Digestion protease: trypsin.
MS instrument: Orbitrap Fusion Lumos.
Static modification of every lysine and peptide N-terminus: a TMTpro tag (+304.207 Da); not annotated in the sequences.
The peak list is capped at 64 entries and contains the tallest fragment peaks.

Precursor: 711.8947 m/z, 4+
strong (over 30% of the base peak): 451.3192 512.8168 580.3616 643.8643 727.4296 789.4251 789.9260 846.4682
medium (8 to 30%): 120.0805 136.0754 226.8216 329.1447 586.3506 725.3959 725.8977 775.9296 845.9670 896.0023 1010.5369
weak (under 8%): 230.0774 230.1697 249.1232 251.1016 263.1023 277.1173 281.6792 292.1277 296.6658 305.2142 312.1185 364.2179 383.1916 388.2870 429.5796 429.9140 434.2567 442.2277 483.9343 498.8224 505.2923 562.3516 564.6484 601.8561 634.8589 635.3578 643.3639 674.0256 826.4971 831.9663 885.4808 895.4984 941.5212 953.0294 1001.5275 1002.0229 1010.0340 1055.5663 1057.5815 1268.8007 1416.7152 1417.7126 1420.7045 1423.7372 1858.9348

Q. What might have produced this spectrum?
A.
1) EASKFDYQIVNDVFEK [secure]

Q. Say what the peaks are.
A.
451.3192 y1
580.3616 y2
727.4296 y3
364.2179 y3^2+
826.4971 y4
941.5212 y5
1055.5663 y6
434.2567 b1
505.2923 b2
512.8168 b4^2+
586.3506 b5^2+
643.8643 b6^2+
725.3959 b7^2+
789.4251 b8^2+
845.9670 b9^2+
895.4984 b10^2+
1010.0340 b12^2+
562.3516 y2-H2O
281.6792 y2-H2O^2+
634.8589 b6-H2O^2+
1001.5275 b12-NH3^2+
230.0774 int ND
249.1232 int FE-CO
263.1023 int FD
277.1173 int FE
292.1277 int YQ
329.1447 int VND
442.2277 int IVND
120.0805 immonium F
136.0754 immonium Y
305.2142 tag ion
635.3578 b6-H2O^2+ M+1
725.8977 b7^2+ M+1
789.9260 b8^2+ M+1
846.4682 b9^2+ M+1
896.0023 b10^2+ M+1
1002.0229 b12-NH3^2+ M+1